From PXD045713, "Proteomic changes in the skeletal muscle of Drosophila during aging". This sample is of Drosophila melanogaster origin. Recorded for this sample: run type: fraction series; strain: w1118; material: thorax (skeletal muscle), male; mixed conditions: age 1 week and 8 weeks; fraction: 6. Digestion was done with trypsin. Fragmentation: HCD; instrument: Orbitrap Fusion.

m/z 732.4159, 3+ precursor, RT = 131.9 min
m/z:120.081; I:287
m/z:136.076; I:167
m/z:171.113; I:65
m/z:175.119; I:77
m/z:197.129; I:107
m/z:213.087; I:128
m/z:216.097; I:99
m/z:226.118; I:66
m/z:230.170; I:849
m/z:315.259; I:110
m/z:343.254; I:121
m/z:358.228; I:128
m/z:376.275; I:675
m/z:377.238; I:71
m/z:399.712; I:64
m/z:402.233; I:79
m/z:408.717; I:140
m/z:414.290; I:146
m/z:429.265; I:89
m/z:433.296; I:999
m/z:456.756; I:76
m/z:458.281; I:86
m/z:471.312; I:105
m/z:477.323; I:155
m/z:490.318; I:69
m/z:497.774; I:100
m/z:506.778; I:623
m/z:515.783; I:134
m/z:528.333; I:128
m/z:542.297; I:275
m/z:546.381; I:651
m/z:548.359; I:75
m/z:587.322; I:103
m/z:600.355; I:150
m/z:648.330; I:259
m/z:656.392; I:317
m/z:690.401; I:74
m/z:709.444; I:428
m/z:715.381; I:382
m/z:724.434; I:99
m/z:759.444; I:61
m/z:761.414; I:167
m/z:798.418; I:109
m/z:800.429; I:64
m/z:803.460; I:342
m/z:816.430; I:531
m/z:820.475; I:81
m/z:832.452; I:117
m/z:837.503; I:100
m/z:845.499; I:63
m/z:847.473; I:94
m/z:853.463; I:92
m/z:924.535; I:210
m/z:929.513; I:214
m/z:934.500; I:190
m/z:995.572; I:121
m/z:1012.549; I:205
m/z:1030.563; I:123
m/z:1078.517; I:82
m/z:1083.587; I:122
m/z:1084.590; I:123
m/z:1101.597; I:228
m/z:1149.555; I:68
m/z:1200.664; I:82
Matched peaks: 376.275 y1 +K[+229.1629], 433.296 y2 +G, 546.381 y3 +L, 709.444 y4 +Y, 837.503 y5 +Q, 924.535 y6 +S, 995.572 y7 +A, 690.401 y11 2+, 358.228 b1 +[+229.1629]-Q, 471.312 b2 +L, 600.355 b3 +E, 715.381 b4 +D, 816.430 b5 +T, 929.513 b6 +L, 1030.563 b7 +T, 1101.597 b8 +A, 1200.664 b9 +V, 820.475 y5-NH3, 798.418 b5-H2O, 1012.549 b7-H2O, 1083.587 b8-H2O, 171.113 int. AV, 216.097 int. SQ, 136.076 Imm-Y, 230.170 tag ion, 1084.590 b8-H2O 13C
Proposed sequence: [+229.1629]-QLEDTLTAVASQYLGK[+229.1629]
Estimated confidence: 99%
Modifications: a TMT 6/10/11-plex tag on the N-terminus and a TMT 6/10/11-plex tag on K16
Molecular formula: C92[13C]8H165N21[15N]2O31
Calculated mass: 2194.2251 Da
Error: +0.4 ppm
Share of listed intensity explained: 57%
Organism: Drosophila melanogaster
Order taken from the database: none